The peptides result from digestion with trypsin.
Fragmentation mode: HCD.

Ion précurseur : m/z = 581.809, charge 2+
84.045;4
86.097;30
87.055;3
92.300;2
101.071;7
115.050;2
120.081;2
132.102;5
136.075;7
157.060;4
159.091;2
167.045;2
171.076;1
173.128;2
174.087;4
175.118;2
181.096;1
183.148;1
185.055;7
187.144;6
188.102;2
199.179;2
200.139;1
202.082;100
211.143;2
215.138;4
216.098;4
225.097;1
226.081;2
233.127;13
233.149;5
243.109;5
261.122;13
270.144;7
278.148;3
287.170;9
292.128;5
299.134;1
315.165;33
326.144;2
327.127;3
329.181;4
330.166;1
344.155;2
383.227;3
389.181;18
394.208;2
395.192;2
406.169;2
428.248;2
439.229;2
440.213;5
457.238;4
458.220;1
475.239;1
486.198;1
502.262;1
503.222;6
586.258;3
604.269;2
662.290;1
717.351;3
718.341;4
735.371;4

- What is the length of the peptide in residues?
  10 residues long.

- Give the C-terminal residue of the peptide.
  That is leucine or isoleucine (L/I).

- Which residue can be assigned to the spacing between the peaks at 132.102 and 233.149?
  A residue mass of 101.048, that of threonine (T), matches the observed gap of 101.047.

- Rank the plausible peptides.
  {"SNILPYQNTL": "99%"}

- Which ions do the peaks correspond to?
  132.102 y1, 233.149 y2, 735.371 y6, 202.082 b2, 315.165 b3, 428.248 b4, 215.138 y2-H2O, 329.181 y3-H2O, 330.166 y3-NH3, 457.238 y4-H2O, 458.220 y4-NH3, 717.351 y6-H2O, 718.341 y6-NH3, 185.055 b2-NH3, 174.087 a2, 287.170 a3, 183.148 LP-CO internal, 188.102 NT-CO internal, 211.143 LP internal, 216.098 NT internal, 233.127 PY-CO internal, 243.109 QN internal, 261.122 PY internal, 292.128 YQ internal, 326.144 QNT-H2O internal, 344.155 QNT internal, 389.181 PYQ internal, 406.169 YQN internal, 502.262 LPYQ internal, 503.222 PYQN internal, 604.269 PYQNT internal, 84.045 imm(Q-NH3), 86.097 imm(L/I), 87.055 imm(N), 101.071 imm(Q), 136.075 imm(Y)